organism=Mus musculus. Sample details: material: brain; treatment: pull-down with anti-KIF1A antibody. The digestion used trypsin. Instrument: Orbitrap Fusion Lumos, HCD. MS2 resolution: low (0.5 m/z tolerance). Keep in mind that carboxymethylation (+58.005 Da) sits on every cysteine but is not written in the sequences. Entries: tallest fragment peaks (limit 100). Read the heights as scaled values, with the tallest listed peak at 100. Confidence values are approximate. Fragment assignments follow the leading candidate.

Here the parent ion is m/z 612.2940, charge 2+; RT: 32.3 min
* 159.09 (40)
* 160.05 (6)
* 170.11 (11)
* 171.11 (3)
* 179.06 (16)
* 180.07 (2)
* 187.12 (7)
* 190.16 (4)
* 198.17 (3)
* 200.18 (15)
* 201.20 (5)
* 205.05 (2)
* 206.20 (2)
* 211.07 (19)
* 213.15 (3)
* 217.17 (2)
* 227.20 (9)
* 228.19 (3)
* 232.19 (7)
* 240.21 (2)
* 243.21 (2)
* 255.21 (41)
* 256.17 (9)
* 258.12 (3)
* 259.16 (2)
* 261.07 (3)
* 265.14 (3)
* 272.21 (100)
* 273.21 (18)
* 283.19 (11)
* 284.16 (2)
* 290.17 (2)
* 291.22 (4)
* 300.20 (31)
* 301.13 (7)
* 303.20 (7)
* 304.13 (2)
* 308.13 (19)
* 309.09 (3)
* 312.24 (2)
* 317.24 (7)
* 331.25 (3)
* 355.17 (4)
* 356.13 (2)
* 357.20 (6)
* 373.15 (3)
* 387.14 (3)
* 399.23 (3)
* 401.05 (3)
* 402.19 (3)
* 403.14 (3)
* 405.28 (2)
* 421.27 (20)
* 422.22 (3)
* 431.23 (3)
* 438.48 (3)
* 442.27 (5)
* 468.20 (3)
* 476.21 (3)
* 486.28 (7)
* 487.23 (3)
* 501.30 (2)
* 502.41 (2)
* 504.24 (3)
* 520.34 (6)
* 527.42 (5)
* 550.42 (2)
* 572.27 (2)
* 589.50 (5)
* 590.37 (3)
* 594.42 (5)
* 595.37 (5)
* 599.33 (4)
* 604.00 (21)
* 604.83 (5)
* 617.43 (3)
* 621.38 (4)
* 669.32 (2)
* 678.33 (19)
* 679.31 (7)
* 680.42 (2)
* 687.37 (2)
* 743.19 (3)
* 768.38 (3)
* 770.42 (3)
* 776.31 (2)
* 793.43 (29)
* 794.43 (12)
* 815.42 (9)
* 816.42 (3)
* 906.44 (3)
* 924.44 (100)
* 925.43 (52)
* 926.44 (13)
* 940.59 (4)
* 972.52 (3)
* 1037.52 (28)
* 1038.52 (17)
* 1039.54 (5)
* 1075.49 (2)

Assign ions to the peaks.
272.21  a2
924.44  y8
925.43  y8 iso1
300.20  b2
793.43  y7
1037.52  y9
421.27  y3
678.33  y6
308.13  y2
1038.52  y9 iso1
794.43  y7 iso1
283.19  b2-NH3
679.31  y6 iso1
520.34  y4
621.38  y5
431.23  b3
422.22  y3 iso1
906.44  y8-H2O
290.17  y2-H2O

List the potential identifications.
WLMDGTVLCK
Probability: 0.99
Other contenders: n/a

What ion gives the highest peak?
Peak at m/z 272.21, assigned a2: the first 2 residues (WL), charge 1+, minus CO.

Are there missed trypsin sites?
Zero missed sites.